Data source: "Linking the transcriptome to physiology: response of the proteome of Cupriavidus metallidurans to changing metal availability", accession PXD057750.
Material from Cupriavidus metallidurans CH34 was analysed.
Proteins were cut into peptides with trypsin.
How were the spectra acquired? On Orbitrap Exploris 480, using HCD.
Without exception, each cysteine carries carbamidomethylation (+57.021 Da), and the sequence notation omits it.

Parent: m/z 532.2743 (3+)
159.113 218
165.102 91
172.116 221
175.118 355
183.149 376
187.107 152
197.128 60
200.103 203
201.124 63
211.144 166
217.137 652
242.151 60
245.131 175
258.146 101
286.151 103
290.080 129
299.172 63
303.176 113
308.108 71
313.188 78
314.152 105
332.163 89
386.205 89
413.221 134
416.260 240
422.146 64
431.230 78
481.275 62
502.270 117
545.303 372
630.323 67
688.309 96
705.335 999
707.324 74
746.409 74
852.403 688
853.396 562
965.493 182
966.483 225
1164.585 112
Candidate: MISVAQLFCELQR
How sure: near certain, 99%
Molecular formula: C69H115N19O20S2
Monoisotopic mass: 1593.8007 Da
Precursor error: +0.2 ppm
Explained intensity: 75%
Bonds covered: 11 of 12
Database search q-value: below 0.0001
From protein: Isochorismatase hydrolase (ycaC, Q1LFE3)
Taxon: Cupriavidus metallidurans
Order not fixed by the main ion series: M1-I2
Interpreted peaks: 175.118 y1, 303.176 y2, 416.260 y3, 545.303 y4, 705.335 y5, 852.403 y6, 965.493 y7, 1164.585 y9, 245.131 b2, 332.163 b3, 431.230 b4, 502.270 b5, 630.323 b6, 286.151 y2-17, 688.309 y5-17, 314.152 b3-18, 413.221 b4-18, 217.137 a2, 159.113 int. SV-28, 187.107 int. SV, 200.103 int. AQ, 201.124 int. IS, 242.151 int. QL, 258.146 int. SVA, 290.080 int. CE, 299.172 int. VAQ, 308.108 int. FC, 313.188 int. AQL, 386.205 int. SVAQ